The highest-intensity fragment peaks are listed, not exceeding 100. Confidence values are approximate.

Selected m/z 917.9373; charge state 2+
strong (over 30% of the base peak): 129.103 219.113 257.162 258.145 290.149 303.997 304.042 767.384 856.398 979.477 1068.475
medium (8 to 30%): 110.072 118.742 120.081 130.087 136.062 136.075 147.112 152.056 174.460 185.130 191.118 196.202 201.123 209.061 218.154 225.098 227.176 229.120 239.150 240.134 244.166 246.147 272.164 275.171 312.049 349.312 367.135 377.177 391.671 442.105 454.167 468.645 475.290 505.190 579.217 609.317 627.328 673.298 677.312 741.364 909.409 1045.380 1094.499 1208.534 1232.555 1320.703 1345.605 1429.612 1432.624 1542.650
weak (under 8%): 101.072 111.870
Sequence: FAALSHNDPDYESIQK [high, 99%]
Chemical formula: C81H119N21O28
Monoisotopic mass: 1833.8533 Da
Share of listed intensity explained: 69%
Bond coverage: 11 of 15
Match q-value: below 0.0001
Order not fixed by the main ion series: F1-A2, P9-D10, Y11-E12, S13-I14
Annotation: y8 979.477, y2-NH3 258.145, b3 290.149, y1-H2O 129.103, b8 856.398, b2 219.113, y2-H2O 257.162, b10 1068.475, y6 767.384, F immonium 120.081, y2 275.171, internal SH 225.098, b13-H2O 1429.612, y4 475.290, y10 1208.534, y1 147.112, a2 191.118, y12 1432.624, y11 2+ 673.298, b6 627.328, H immonium 110.072, internal SHND 454.167, y9 1094.499, y11 1345.605, b6-H2O 609.317, internal HND 367.135, prec-NH3 2+ 909.409, Y immonium 136.075, y1-NH3 130.087, b7 741.364, internal PDYE 505.190, internal AL 185.130, internal LS 201.123, Q immonium 101.072

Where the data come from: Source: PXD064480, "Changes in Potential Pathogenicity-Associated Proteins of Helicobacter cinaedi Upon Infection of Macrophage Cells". Origin (species): Helicobacter cinaedi CCUG 18818 = ATCC BAA-847. Recorded for this sample: strain: ATCC BAA-847. The proteins underwent trypsin digestion. MS used: Q Exactive HF.